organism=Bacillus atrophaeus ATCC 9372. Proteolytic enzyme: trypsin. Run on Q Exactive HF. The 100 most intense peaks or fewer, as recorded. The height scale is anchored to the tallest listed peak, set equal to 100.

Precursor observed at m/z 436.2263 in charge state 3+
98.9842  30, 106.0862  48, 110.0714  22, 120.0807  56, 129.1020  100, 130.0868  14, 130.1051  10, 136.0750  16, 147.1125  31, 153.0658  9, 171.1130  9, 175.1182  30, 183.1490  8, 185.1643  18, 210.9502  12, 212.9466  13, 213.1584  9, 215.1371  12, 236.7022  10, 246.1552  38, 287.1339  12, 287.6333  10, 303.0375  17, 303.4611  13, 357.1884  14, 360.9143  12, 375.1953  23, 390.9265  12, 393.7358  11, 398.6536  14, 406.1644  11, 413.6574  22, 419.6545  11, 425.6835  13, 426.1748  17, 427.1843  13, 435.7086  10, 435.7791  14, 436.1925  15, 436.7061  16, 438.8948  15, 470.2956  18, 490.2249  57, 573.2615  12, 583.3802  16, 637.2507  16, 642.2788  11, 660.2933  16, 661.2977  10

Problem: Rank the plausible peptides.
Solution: KVIELSM(ox)DEAR (prob. 99%)

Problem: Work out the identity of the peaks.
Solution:
175.1182: y1
246.1552: y2
375.1953: y3
490.2249: y4
470.2956: b4
583.3802: b5
357.1884: y3-H2O
573.2615: y5-CH4SO
660.2933: y6-CH4SO
661.2977: y6-CH4SO iso1

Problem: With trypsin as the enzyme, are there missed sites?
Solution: 1 left uncut: after K1.